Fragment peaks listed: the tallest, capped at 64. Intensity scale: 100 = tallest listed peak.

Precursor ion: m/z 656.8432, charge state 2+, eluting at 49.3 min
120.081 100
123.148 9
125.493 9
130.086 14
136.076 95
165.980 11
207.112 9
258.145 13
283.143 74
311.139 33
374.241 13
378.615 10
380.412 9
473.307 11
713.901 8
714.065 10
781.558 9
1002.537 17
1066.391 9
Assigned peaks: 374.241 y3 +VQK, 473.307 y4 +V, 1002.537 y9, 311.139 b2 +FY, 130.086 y1-NH3, 258.145 y2-NH3, 283.143 a2, 120.081 F immonium, 136.076 Y immonium
Proposed peptide: FYAEDTIVVQK
Conf.: strong
Mods: none | Elemental formula: C61H93N13O19 | Monoisotopic mass: 1311.6711 Da | Precursor error: +0.6 ppm | Explained intensity: 80% | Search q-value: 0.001 | Observed mass: 1311.672 Da | Residues the ladder does not order: F1-Y2, A3-I7, V9-K11

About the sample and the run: Origin (species): Bacillus amyloliquefaciens. Recorded for this sample: strain: Ba168 (CGMCC 6462); material: culture supernatant proteins; medium: inorganic nitrogen medium (glucose, ammonium sulfate); time: 72 h; extract: ammonium sulfate precipitate, tryptic digest. Cleavage enzyme: trypsin. For these measurements the instrument was Q Exactive.